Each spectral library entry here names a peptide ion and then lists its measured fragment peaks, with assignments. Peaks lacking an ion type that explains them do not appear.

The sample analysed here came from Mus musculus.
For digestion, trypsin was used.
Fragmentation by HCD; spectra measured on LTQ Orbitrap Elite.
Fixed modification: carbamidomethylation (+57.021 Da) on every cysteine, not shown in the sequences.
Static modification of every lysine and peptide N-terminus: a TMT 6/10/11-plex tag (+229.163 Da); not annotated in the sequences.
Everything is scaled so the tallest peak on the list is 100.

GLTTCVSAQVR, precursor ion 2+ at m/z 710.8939
-----
133.043	19 (imm C(cam))
158.092	17 (y1-NH3)
175.119	92 (y1)
230.170	100 (whole tag)
257.160	12 (y2-NH3)
259.197	13 (a1)
274.186	13 (y2)
287.135	9 (int SAQ)
287.192	66 (b1)
329.126	11 (int CVS-H2O)
347.136	15 (int CVS)
372.281	34 (a2)
386.205	10 (int VSAQ)
400.276	30 (b2)
473.285	11 (y4)
501.325	31 (b3)
584.355	21 (b4-H2O)
602.374	34 (b4)
659.387	10 (y6)
734.412	24 (a5)
762.402	73 (b5)
819.418	24 (y7)
861.466	25 (b6)
902.466	11 (y8-H2O)
920.465	21 (y8)
930.486	14 (b7-H2O)
948.496	33 (b7)
1021.513	32 (y9)
1134.589	13 (y10)
1147.590	21 (b9)
1246.649	18 (b10)
-----
Probability correct: 0.99

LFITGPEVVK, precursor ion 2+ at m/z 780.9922
-----
120.080	8 (imm F)
230.170	100 (whole tag)
284.125	4 (int GPE)
315.260	21 (a1)
343.255	36 (b1)
376.277	32 (y1)
462.331	7 (a2)
475.348	8 (y2)
490.322	31 (b2)
574.416	6 (y3)
603.407	6 (b3)
704.455	4 (b4)
761.478	5 (b5)
800.521	6 (y5)
857.541	5 (y6)
958.591	5 (y7)
1218.719	3 (y9)
-----
Probability correct: 0.99

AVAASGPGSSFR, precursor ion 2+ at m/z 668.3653
-----
120.081	11 (imm F)
155.082	7 (int GP)
158.091	9 (y1-NH3)
175.119	38 (y1)
230.170	100 (whole tag)
273.212	28 (a1)
301.207	51 (b1)
305.161	12 (y2-NH3)
322.188	10 (y2)
372.281	16 (a2)
400.275	37 (b2)
443.325	7 (a3)
471.313	26 (b3)
542.350	25 (b4)
629.379	17 (b5)
686.403	28 (b6)
690.328	15 (y7-NH3)
707.352	13 (y7)
777.358	8 (y8-NH3)
794.381	18 (y8)
865.414	13 (y9)
936.456	28 (y10)
1035.522	21 (y11)
-----
Probability correct: 0.99